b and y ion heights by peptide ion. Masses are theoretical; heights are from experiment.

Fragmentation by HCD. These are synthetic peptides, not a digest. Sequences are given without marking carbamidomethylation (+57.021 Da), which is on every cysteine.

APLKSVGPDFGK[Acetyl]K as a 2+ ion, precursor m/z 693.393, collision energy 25
147.113 : 10 y1
169.097 : 17 b2
282.181 : 26 b3
317.218 : 4 y2
374.240 : 12 y3
410.276 : 35 b4
497.308 : 17 b5
521.308 : 64 y4
552.806 : 41 y10²⁺
596.377 : 30 b6
609.348 : 27 y11²⁺
620.340 : 11 b12²⁺
653.398 : 22 b7
657.874 : 51 y12²⁺
733.388 : 22 y6
790.409 : 76 y7
865.478 : 48 b9
889.478 : 34 y8
976.510 : 100 y9
1012.546 : 4 b10
1104.605 : 20 y10
1217.689 : 15 y11
1239.673 : 15 b12

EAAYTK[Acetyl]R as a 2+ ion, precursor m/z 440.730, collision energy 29
175.119 : 10 y1
201.087 : 13 b2
272.124 : 4 b3
305.171 : 14 y4²⁺
345.224 : 21 y2
446.272 : 100 y3
609.336 : 51 y4
680.373 : 46 y5
751.410 : 7 y6

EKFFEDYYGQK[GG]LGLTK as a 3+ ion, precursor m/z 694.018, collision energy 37
147.113 : 41 y1
248.160 : 72 y2
258.145 : 25 b2
361.245 : 15 y3
405.213 : 39 b3
418.266 : 98 y4
479.788 : 3 y8²⁺
531.350 : 93 y5
552.282 : 9 b4
561.319 : 6 y9²⁺
681.324 : 8 b5
773.488 : 51 y6
796.351 : 21 b6
901.547 : 19 y7
958.568 : 100 y8
959.415 : 8 b7
1121.631 : 32 y9
1284.695 : 6 y10
1307.558 : 3 b10
1399.722 : 6 y11

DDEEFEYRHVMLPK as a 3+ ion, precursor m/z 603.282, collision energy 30
147.113 : 23 y1
231.061 : 67 b2
244.166 : 100 y2
357.250 : 12 y3
360.104 : 23 b3
362.712 : 2 y6²⁺
440.763 : 5 y7²⁺
488.290 : 10 y4
489.146 : 7 b4
522.295 : 25 y8²⁺
586.816 : 24 y9²⁺
611.244 : 13 b9²⁺
660.350 : 66 y10²⁺
724.417 : 4 y6
724.871 : 63 y11²⁺
726.298 : 12 b11²⁺
782.840 : 7 b12²⁺
789.393 : 55 y12²⁺
846.906 : 9 y13²⁺
1084.422 : 1 b8

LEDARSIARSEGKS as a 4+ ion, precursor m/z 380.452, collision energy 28
106.050 : 14 y1
243.134 : 5 b2
291.166 : 2 y3
358.161 : 2 b3
367.693 : 1 y7²⁺
387.883 : 40 y11³⁺
424.235 : 1 y8²⁺
426.225 : 42 y12³⁺
467.751 : 2 y9²⁺
469.239 : 100 y13³⁺
581.320 : 3 y11²⁺
643.328 : 1 b12²⁺

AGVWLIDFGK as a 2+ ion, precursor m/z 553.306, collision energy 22
129.066 : 3 b2
147.113 : 2 y1
204.134 : 6 y2
228.134 : 36 b3
351.203 : 10 y3
414.214 : 26 b4
439.742 : 37 y7²⁺
466.230 : 25 y4
489.276 : 31 y8²⁺
517.787 : 2 y9²⁺
527.298 : 28 b5
579.314 : 61 y5
640.382 : 9 b6
692.398 : 68 y6
755.409 : 3 b7
878.477 : 100 y7
902.477 : 2 b8
977.545 : 3 y8
1034.567 : 4 y9